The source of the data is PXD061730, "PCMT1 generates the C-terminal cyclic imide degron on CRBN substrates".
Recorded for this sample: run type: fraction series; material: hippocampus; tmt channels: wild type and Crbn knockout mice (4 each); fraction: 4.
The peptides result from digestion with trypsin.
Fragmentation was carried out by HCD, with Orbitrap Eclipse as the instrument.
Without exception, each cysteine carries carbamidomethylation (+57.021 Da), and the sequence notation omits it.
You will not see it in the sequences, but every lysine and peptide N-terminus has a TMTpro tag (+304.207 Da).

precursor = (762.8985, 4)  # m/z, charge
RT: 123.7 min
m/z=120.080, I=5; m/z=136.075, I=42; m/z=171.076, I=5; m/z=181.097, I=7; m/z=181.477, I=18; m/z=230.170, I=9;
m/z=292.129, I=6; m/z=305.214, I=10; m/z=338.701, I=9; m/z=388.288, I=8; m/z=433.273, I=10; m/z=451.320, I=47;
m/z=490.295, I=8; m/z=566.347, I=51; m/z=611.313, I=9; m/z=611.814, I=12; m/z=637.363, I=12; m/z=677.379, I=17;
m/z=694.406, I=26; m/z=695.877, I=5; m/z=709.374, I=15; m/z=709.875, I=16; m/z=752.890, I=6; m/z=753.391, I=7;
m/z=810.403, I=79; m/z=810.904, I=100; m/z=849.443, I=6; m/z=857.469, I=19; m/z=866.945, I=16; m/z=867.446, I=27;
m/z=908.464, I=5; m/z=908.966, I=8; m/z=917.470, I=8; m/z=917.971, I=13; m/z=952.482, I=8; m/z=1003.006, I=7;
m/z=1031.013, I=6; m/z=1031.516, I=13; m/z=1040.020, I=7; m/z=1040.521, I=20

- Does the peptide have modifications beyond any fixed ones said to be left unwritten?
  Modifications to report: none.

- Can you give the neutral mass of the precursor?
  3047.565 Da. Working: subtract the proton mass 1.00728 from the m/z, then multiply by 4.

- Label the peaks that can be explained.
  120.080 → immonium F
136.075 → immonium Y
292.129 → internal YQ
305.214 → tag ion
338.701 → y3-18^2
433.273 → b1
451.320 → y1
490.295 → b2
566.347 → y2
611.313 → b8^2
611.814 → b8^2 13C
637.363 → b3
677.379 → y3-17
694.406 → y3
709.374 → b10^2
709.875 → b10^2 13C
752.890 → b11^2
753.391 → b11^2 13C
810.403 → b12^2
810.904 → b12^2 13C
849.443 → b5
857.469 → y4
866.945 → b13^2
867.446 → b13^2 13C
908.464 → b14-18^2
908.966 → b14-18^2 13C
917.470 → b14^2
917.971 → b14^2 13C
1031.013 → b17-18^2
1031.516 → b17-17^2
1040.020 → b17^2

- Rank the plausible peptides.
  QGFPDRESPVSDLTSTGLYQDK [0.99]